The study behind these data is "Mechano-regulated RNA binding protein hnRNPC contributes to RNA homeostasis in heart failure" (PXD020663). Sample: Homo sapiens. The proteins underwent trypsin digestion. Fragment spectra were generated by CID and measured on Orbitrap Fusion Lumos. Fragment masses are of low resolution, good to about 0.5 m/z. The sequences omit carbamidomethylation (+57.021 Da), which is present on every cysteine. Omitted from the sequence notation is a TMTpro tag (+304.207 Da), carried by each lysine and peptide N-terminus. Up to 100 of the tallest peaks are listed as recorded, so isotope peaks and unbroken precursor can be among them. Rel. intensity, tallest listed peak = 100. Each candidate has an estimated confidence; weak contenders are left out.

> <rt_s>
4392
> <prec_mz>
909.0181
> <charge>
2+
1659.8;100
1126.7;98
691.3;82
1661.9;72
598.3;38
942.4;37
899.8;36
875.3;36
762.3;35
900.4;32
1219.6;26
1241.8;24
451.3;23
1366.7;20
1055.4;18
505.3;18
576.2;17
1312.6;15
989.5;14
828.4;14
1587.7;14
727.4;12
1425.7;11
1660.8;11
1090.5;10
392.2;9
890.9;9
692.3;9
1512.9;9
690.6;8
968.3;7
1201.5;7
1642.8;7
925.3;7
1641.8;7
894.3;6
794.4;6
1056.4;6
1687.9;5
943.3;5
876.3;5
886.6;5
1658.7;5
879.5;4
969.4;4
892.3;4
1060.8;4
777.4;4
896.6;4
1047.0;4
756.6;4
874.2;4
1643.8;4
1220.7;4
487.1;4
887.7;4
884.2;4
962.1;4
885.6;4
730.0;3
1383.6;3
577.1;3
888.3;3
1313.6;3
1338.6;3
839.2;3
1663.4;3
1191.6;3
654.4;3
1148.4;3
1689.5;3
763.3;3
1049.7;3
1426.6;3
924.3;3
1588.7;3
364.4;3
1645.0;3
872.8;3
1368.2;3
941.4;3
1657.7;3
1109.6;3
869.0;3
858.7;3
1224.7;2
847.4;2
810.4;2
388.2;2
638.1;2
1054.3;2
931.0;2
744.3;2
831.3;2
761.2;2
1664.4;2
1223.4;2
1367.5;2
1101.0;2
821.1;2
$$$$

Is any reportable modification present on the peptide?
No modifications to list.

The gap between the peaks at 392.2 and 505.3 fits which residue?
Gap: 113.1 | Match: leucine or isoleucine (L/I) | Residue mass: 113.1

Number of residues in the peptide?
Residue count: 11.

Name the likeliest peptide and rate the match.
SLADAINTEFK [almost certain]

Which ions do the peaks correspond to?
451.3 = y1, 598.3 = y2, 727.4 = y3, 828.4 = y4, 942.4 = y5, 1055.4 = y6, 1126.7 = y7, 1241.8 = y8, 1312.6 = y9, 1425.7 = y10, 392.2 = b1, 505.3 = b2, 576.2 = b3, 691.3 = b4, 762.3 = b5, 875.3 = b6, 989.5 = b7, 1090.5 = b8, 1219.6 = b9, 1366.7 = b10, 810.4 = y4-H2O, 1109.6 = y7-NH3, 744.3 = b5-H2O, 1201.5 = b9-H2O, 847.4 = a6, 1191.6 = a9, 1338.6 = a10, 899.8 = precursor-H2O++, 577.1 = b3 iso1, 692.3 = b4 iso1, 763.3 = b5 iso1, 876.3 = b6 iso1, 943.3 = y5 iso1, 1056.4 = y6 iso1, 1220.7 = b9 iso1, 1313.6 = y9 iso1, 1367.5 = b10 iso1, 1426.6 = y10 iso1